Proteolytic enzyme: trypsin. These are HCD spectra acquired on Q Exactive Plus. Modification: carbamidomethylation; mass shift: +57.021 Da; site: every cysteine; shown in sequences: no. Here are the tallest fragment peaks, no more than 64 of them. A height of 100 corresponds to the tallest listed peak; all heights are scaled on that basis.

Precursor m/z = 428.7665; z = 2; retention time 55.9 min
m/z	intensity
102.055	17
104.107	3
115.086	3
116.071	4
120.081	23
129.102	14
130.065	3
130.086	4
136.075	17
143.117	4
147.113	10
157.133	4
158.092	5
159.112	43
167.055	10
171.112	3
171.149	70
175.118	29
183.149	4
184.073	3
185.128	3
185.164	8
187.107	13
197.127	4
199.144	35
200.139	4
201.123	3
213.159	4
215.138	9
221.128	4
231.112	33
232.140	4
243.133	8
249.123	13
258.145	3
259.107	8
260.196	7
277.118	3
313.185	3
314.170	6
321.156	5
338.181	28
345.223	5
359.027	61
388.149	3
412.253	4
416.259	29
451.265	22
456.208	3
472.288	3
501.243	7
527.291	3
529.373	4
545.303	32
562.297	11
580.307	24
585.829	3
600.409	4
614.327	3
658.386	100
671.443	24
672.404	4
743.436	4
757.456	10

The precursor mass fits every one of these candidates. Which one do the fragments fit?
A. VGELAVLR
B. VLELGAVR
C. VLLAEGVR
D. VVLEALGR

D: VVLEALGR. b and y ions matched: 2 for A, 4 for B, 3 for C and 8 for D.

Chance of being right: 0.99
Interpreted peaks:
m/z 175.118: y1
m/z 232.140: y2
m/z 345.223: y3
m/z 416.259: y4
m/z 545.303: y5
m/z 658.386: y6
m/z 757.456: y7
m/z 199.144: b2
m/z 158.092: y1-NH3
m/z 527.291: y5-H2O
m/z 171.149: a2
m/z 314.170: internal LEA
m/z 102.055: immonium E
Probable second peptide in the scan: SVAAIGVLK (2+), giving y1 147.113, b2 187.107, b3 258.145, y2 260.196, y5 529.373, y6 600.409, y7 671.443